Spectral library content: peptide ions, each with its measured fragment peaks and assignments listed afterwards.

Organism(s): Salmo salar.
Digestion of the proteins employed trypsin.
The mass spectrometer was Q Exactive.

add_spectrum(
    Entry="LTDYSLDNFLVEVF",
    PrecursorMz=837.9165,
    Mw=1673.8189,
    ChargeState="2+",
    data={166.086: (400, "y1"), 184.073: 999, 201.123: (423, "SL internal"), 210.025: 235, 215.138: (443, "b2"), 229.118: (445, "LD internal"), 312.154: (60, "b3-H2O"), 330.166: (62, "b3"), 342.201: (57, "LVE internal"), 371.137: 48, 375.203: (52, "NFL internal"), 377.145: (119, "DNF internal"), 445.206: 47, 465.236: 40, 473.205: 41, 490.230: (138, "LDNF internal"), 542.226: 50, 559.251: 49, 562.246: (50, "b5-H2O"), 571.345: 102, 675.335: (43, "b6-H2O"), 695.292: 35, 734.336: 40, 737.315: 36, 797.430: 42, 808.371: (48, "b7"), 905.386: (50, "b8-NH3"), 910.514: 41, 922.415: (209, "b8"), 950.414: 41, 1024.445: 56, 1034.443: 50, 1051.477: (113, "b9-H2O"), 1052.461: (250, "b9-NH3"), 1069.475: (378, "b9"), 1147.530: 46, 1164.580: 40, 1165.545: (54, "b10-NH3"), 1182.568: (98, "b10"), 1264.665: 33}
)
Match probability: 0.99

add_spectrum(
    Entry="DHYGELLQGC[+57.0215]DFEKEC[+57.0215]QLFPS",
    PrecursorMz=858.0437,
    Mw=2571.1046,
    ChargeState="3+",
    data={159.091: 82, 185.056: 48, 199.072: 42, 201.123: 48, 203.103: (999, "y2"), 210.025: 55, 248.160: 120, 253.093: (259, "b2"), 276.064: (63, "C[+57.0215]D internal"), 289.095: (66, "C[+57.0215]Q internal"), 300.083: 66, 314.098: 37, 318.091: 50, 335.120: 60, 350.171: (86, "y3"), 358.152: (50, "b6++"), 361.244: 46, 400.128: 40, 416.156: (139, "b3"), 462.292: 152, 473.178: (42, "b4"), 602.220: (161, "b5"), 648.397: 103, 687.308: (62, "a6"), 715.304: (265, "b6"), 761.481: 90, 828.390: (191, "b7"), 845.421: 36, 876.508: 130, 956.445: (137, "b8"), 965.400: 54, 1013.466: (45, "b9"), 1023.570: 133, 1110.606: 248, 1173.507: (36, "b10"), 1174.512: (40, "b10 M+1"), 1221.623: 48, 1239.653: 92, 1288.520: (49, "b11"), 1564.622: (87, "b13")}
)
Match probability: 0.99

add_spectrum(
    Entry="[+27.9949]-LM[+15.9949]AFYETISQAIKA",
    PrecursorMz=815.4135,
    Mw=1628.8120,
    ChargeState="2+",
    data={184.073: 999, 193.133: 156, 201.124: (153, "y2-NH3"), 218.150: (349, "y2"), 270.181: 565, 287.134: (173, "SQA internal"), 289.121: (770, "b2"), 341.218: 716, 349.187: 387, 360.158: (501, "b3"), 372.225: 45, 400.220: (46, "ISQA internal"), 436.220: 52, 454.301: 257, 462.270: 154, 483.259: 45, 507.229: (247, "b4"), 530.259: 35, 587.320: 51, 612.299: 36, 617.362: (184, "y6"), 651.312: 136, 764.395: 39, 793.361: 39, 831.488: (89, "y8"), 873.486: 38, 930.480: 37, 942.524: (90, "y9-H2O"), 960.532: (49, "y9"), 968.549: 38, 994.498: 38, 995.484: 45, 1055.605: 36, 1069.587: 47, 1093.552: 94, 1123.600: (163, "y10"), 1158.551: 94, 1270.682: (37, "y11"), 1271.669: 53, 1341.680: (42, "y12")}
)
Match probability: 0.90